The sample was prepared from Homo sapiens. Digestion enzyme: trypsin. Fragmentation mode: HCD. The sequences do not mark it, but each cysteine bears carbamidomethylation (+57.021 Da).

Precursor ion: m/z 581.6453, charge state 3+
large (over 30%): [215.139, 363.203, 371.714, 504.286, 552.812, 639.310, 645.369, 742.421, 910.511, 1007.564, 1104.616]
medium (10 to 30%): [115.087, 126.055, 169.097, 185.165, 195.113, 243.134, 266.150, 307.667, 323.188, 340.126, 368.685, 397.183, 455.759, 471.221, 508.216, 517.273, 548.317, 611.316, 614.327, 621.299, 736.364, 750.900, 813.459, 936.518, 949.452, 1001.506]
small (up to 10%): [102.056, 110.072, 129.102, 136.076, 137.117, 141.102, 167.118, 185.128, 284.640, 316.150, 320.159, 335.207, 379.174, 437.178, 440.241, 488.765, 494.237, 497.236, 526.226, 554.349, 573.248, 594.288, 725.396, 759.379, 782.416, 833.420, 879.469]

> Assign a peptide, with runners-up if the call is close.
LEGGGGPAPPPAPPSTGRK (prob. 0.99)

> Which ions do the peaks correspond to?
371.714: y7 2+ | 742.421: y7 | 910.511: y9 | 552.812: y11 2+ | 504.286: y10 2+ | 645.369: y6 | 639.310: b8 | 1007.564: y10 | 215.139: a2 | 363.203: y7-NH3 2+ | 1104.616: y11 | 243.134: b2 | 621.299: b8-H2O | 323.188: y6 2+ | 813.459: y8 | 195.113: int PP | 266.150: y5-NH3 2+ | 548.317: y5 | 736.364: b9 | 611.316: a8 | 471.221: b6 | 169.097: int PA | 455.759: y9 2+ | 1001.506: b12 | 750.900: y17 2+ | 725.396: y7-NH3 | 141.102: int PA-CO | 167.118: int PP-CO | 129.102: y1-H2O | 102.056: imm(E) | 833.420: b10

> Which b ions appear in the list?
b2, b6, b8, b9, b10 and b12.

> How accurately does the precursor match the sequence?
The calculated m/z is 581.6443, so the error is +1.7 ppm.

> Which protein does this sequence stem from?
Pygopus homolog 2 (PYGO2, Q9BRQ0), residues 12 to 30.

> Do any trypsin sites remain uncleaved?
1 in total, after R18.